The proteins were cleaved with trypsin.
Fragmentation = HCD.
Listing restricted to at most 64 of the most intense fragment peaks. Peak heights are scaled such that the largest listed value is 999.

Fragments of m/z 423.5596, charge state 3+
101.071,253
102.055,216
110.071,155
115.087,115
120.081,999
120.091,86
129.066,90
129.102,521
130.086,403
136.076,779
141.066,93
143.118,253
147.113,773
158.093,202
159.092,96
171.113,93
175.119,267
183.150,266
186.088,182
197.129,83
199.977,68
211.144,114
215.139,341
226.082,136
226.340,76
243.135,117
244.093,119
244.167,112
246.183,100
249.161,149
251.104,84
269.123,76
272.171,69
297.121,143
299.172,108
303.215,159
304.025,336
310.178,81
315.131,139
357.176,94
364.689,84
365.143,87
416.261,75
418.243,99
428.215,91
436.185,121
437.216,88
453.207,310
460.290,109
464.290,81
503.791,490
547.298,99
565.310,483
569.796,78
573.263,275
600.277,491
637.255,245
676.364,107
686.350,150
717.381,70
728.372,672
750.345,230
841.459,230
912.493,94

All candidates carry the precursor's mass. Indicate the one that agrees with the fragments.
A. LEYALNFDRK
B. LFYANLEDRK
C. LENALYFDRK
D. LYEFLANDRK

LENALYFDRK, labeled C. A count of matched b and y ions gives 5 for A, 3 for B, 11 for C and 3 for D.

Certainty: almost certain
Annotation:
102.055,immonium E
120.081,immonium F
129.102,y1-H2O
130.086,y1-NH3
136.076,immonium Y
147.113,y1
158.093,int NA-CO
186.088,int NA
215.139,a2
226.082,int EN-H2O
243.135,b2
244.093,int EN
297.121,int ENA-H2O
299.172,int NAL
303.215,y2
315.131,int ENA
357.176,b3
364.689,y5^2+
418.243,y3
428.215,b4
547.298,y4-H2O
565.310,y4
686.350,b6-H2O
728.372,y5
841.459,y6
912.493,y7